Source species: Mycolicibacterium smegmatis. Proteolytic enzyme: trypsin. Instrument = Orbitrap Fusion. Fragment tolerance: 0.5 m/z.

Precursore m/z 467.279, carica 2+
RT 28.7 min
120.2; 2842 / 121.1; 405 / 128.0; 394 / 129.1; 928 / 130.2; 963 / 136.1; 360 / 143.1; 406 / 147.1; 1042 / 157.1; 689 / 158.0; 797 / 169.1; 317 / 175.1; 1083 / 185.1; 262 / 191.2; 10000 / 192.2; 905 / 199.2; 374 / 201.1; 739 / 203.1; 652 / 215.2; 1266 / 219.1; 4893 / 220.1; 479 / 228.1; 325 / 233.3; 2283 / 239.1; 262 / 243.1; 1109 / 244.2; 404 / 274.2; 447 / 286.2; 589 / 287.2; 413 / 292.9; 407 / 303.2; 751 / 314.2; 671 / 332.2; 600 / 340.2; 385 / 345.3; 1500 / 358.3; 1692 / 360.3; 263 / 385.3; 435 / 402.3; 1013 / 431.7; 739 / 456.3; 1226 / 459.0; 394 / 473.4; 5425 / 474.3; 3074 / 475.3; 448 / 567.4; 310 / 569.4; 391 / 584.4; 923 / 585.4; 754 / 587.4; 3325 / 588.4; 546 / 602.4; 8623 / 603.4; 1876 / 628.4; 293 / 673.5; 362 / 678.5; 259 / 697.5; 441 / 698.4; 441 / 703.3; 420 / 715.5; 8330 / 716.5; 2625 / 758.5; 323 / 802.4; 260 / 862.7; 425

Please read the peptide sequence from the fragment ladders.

Precursor m/z 467.279 at 2+ works out to 932.543 Da neutral mass.

y-ion series, C-terminus onward, starting at 19.018 (water plus a proton):
y1 147.1: +128.1 = K/Q
y2 303.2: +156.1 = R
y3 402.3: +99.1 = V
y4 473.4: +71.1 = A
y5 602.4: +129.0 = E
y6 715.5: +113.1 = L/I
y7 862.7: +147.2 = F
MH+ exceeds the last y ion by 70.9, corresponding to A

b fragments, read from the N-terminus, starting with one proton (1.007):
b2 219.1: +218.1 = a gap (could be A + F, or A + M(+15.99), or M + S, in either order)
b3 332.2: +113.1 = L/I

It matches AFLEAVRK, which is 932.544 Da by calculation. The steps do not tell L from I or K from Q, so the letters chosen there are not shown by the ladders.

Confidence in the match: confident
Matched peaks:
147.1,y1+
303.2,y2+
402.3,y3+
473.4,y4+
602.4,y5+
715.5,y6+
358.3,y6++
862.7,y7+
219.1,b2+
332.2,b3+
129.1,y1-H2O+
130.2,y1-NH3+
286.2,y2-NH3+
385.3,y3-NH3+
456.3,y4-NH3+
584.4,y5-H2O+
697.5,y6-H2O+
698.4,y6-NH3+
201.1,b2-H2O+
314.2,b3-H2O+
191.2,a2+
120.2,imm. F
603.4,y5+ M+1
716.5,y6+ M+1